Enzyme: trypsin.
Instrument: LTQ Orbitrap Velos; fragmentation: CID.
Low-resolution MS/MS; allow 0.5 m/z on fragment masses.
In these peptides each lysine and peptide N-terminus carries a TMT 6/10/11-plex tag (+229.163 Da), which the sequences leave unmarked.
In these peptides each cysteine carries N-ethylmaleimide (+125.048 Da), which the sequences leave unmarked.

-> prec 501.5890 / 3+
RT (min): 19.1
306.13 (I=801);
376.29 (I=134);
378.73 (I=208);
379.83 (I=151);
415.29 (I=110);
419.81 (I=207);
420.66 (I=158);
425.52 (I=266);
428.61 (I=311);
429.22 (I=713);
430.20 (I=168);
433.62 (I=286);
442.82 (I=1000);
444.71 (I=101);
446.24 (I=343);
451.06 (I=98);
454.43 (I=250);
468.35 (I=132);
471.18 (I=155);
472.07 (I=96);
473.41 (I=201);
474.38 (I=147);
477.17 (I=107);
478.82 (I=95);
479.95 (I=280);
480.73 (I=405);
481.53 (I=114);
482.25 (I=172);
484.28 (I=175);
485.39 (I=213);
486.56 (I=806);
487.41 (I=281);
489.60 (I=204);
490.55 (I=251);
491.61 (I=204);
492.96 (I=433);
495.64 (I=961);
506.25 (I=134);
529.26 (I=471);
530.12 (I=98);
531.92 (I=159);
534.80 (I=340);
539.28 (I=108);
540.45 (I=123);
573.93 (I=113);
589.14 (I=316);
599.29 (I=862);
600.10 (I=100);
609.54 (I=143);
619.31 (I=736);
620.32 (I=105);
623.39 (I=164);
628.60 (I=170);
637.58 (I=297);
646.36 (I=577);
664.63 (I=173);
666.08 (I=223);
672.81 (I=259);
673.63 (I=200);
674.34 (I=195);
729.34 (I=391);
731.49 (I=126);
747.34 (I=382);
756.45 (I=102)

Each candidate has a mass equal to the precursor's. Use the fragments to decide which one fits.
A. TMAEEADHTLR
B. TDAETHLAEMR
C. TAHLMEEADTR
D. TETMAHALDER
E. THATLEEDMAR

B, sequence TDAETHLAEMR.

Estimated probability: 99%
Peak assignments:
y2+ 306.13
y6++ 378.73
y7++ 429.22
b6++ 442.82
b2+ 446.24
parent-H2O+++ 495.64
y4+ 506.25
y9++ 529.26
b8++ 534.80
b9++ 599.29
y5+ 619.31
y5+ M+1 620.32
b4+ 646.36
b5+ 747.34
y6+ 756.45